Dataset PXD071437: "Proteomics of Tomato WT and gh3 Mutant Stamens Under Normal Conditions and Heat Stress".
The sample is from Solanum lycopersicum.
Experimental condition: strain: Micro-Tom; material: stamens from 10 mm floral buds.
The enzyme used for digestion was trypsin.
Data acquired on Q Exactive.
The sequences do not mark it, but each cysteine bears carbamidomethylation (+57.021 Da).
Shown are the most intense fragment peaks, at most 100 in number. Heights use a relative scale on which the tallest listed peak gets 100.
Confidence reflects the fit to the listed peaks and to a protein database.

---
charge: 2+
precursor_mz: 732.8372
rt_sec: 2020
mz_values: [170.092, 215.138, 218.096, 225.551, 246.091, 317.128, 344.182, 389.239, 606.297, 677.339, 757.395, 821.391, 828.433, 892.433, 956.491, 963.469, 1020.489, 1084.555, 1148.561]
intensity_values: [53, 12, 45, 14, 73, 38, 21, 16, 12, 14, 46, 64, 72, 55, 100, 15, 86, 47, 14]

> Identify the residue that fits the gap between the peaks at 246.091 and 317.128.
Gap 71.037: alanine (A), residue mass 71.037.

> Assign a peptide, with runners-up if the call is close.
{"NMAQGAAGSAVNM[Oxidation]AR": "99%"}

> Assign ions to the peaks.
606.297 is y(5) | 677.339 is y(6) | 821.391 is y(8) | 892.433 is y(9) | 963.469 is y(10) | 1020.489 is y(11) | 1148.561 is y(12) | 246.091 is b(2) | 317.128 is b(3) | 757.395 is y(8)-CH4SO | 828.433 is y(9)-CH4SO | 956.491 is y(11)-CH4SO | 1084.555 is y(12)-CH4SO | 218.096 is a(2)

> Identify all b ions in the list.
b2 and b3.

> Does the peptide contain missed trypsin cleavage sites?
Missed sites: 0.

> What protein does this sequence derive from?
C3H1-type domain-containing protein (A0A3Q7FUD9), residues 52 to 66.